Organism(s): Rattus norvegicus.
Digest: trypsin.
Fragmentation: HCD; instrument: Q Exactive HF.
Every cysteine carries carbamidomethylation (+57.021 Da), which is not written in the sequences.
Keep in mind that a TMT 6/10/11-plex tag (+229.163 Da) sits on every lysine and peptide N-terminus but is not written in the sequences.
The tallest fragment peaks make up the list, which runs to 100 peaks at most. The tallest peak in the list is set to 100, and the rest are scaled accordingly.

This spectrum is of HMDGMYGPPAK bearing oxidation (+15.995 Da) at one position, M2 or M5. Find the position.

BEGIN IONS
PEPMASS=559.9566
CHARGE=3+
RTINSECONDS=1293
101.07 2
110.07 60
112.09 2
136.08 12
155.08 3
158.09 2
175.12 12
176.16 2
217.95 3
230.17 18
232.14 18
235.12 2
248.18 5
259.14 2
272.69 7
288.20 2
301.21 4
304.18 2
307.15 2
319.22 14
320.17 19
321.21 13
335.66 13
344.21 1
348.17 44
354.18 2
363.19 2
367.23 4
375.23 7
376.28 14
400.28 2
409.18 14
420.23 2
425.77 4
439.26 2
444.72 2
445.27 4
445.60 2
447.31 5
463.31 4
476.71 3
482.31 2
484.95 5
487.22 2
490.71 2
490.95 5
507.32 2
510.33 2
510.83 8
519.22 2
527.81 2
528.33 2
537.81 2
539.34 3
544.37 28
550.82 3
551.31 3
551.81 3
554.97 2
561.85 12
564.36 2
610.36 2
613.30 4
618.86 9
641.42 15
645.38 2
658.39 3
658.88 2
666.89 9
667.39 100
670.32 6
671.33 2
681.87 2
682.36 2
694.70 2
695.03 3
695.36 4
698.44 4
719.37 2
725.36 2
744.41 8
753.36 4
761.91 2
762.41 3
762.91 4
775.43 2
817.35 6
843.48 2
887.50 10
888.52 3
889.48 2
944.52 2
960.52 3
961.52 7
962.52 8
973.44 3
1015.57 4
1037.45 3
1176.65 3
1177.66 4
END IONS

The site is M5, and the peptide is written HMDGM[Oxidation]YGPPAK. When tested against b4++ at 335.66, b3 at 613.30 and b4 at 670.32, the placement at M5 holds and the placement at M2 does not.

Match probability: 0.99
Fragment annotation: y1 = 376.28; y2 = 447.31; y3 = 544.37; y3++ = 272.69; y4 = 641.42; y4++ = 321.21; y5 = 698.44; b1 = 367.23; b3 = 613.30; b3++ = 307.15; b4 = 670.32; b4++ = 335.66; b5 = 817.35; b5++ = 409.18; b6++ = 490.71; b7 = 1037.45; b7++ = 519.22; b5-CH4SO = 753.36; b7-CH4SO = 973.44; H immonium = 110.07; Y immonium = 136.08; cleaved tag = 230.17